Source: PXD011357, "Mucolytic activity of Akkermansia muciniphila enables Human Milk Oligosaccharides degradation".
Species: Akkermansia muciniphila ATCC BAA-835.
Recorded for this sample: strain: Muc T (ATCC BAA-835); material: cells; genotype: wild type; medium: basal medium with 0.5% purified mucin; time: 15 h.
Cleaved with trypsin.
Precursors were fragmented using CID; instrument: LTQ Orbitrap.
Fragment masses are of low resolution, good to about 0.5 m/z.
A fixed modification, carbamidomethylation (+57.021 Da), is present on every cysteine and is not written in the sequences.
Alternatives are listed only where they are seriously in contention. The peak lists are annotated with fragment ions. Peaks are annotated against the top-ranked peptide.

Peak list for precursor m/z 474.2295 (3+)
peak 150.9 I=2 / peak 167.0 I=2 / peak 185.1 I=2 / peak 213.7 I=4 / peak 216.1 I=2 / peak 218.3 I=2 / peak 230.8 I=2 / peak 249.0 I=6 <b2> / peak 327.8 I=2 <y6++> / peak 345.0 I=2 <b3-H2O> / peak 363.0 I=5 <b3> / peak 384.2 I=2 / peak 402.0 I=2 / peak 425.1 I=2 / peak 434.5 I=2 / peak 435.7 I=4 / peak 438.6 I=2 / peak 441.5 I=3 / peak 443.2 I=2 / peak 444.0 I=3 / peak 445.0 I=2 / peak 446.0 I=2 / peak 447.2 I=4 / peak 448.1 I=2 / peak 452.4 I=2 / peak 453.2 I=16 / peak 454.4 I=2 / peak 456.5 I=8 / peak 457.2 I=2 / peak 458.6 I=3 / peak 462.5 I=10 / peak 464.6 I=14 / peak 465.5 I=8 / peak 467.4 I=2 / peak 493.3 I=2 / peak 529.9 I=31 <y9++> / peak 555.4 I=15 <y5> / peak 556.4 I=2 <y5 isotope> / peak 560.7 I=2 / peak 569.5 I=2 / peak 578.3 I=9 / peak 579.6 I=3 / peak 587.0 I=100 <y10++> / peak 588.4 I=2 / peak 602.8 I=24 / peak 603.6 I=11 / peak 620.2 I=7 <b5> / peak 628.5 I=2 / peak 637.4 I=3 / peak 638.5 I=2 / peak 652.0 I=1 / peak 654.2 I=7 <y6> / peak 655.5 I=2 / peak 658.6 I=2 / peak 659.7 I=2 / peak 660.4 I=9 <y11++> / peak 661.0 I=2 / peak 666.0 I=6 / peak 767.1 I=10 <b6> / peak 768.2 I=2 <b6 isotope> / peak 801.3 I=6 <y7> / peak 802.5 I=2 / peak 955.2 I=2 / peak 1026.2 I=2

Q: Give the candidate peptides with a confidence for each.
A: TM(ox)NPCFVTHVAK
Estimated confidence: 0.99
Alternatives: none found

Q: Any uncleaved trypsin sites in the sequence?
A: It has none.